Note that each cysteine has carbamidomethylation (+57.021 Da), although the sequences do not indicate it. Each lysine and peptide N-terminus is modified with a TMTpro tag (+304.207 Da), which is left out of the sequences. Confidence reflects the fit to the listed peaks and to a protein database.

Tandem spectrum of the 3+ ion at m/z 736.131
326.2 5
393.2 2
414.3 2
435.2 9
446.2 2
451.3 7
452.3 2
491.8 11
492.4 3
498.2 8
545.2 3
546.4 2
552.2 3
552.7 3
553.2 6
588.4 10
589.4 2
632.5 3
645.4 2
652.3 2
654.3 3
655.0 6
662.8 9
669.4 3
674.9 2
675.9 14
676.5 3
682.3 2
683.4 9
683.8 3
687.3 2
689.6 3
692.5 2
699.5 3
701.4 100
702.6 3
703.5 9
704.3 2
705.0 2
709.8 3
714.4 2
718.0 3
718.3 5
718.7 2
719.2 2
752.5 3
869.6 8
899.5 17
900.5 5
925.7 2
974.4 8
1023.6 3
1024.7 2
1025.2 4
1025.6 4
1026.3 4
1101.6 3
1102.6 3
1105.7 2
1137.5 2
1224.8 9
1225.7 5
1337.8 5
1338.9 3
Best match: TLLAPVPLDLPALHK
Posterior probability: 99%
Other contenders: nothing close
Modifications: only the fixed ones | Share of listed intensity explained: 59% | Bonds covered: 9 of 14 | From protein: Malonyl CoA-acyl carrier protein transacylase (KY5_7336, A0A291QLK1) | Location: 6503-6517 | Protein's organism: Streptomyces formicae | Neutral mass: 2205.371 Da | Order not shown by the fragments: T1-L3, P5-V6, P7-D9
Fragment ions: 451.3 (y1+), 588.4 (y2+), 701.4 (y3+), 869.6 (y5+), 435.2 (y5++), 491.8 (y6++), 752.5 (y11++), 632.5 (b3+), 703.5 (b4+), 899.5 (b6+), 1224.8 (b9+), 1337.8 (b10+), 718.0 (b11++), 683.4 (y3-H2O+), 452.3 (y1+ iso1), 589.4 (y2+ iso1), 704.3 (b4+ iso1), 900.5 (b6+ iso1), 1225.7 (b9+ iso1), 1338.9 (b10+ iso1)

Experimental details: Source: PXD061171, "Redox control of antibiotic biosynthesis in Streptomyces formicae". The material is from Streptomyces formicae. The sample: material: whole-cell biomass; medium: SFM agar; time: 5 days growth. enzyme=trypsin. The instrument was Orbitrap Eclipse, and the fragmentation method was CID. Expect fragment mass errors of up to 0.5 m/z.